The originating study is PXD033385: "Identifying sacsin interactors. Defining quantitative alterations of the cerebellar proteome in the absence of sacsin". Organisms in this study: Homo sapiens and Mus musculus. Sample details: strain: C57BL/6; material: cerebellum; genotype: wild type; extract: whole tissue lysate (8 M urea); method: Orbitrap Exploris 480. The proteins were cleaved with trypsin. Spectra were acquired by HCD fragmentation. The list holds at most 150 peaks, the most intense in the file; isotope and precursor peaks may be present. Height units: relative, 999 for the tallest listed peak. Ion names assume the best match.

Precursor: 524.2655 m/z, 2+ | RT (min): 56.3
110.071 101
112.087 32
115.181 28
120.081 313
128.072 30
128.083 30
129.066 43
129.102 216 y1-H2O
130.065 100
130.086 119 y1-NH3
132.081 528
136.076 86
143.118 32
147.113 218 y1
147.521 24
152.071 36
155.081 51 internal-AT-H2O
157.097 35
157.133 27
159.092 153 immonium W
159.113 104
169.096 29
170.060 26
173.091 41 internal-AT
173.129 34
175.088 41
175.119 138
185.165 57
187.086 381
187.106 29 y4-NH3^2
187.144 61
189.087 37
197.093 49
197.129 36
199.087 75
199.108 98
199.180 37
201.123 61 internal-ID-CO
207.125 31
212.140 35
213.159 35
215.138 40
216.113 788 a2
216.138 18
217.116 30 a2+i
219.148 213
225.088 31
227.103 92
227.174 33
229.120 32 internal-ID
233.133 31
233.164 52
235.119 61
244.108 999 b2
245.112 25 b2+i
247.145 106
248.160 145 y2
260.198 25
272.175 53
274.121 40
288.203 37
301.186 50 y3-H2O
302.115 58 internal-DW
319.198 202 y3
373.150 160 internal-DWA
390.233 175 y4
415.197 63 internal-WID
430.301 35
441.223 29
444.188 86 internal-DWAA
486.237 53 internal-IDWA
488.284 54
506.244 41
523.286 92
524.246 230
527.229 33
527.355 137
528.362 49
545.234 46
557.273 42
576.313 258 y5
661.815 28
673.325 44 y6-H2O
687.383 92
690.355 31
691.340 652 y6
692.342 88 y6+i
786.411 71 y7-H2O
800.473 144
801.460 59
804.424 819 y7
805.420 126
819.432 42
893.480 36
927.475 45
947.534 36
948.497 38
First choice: GWIDWAATK
Reliability: 99%
Next best: none
Calculated mass: 1046.5185 Da
Mass error: -2.0 ppm
Explained intensity: 53%
Backbone bonds with an ion: 7 of 8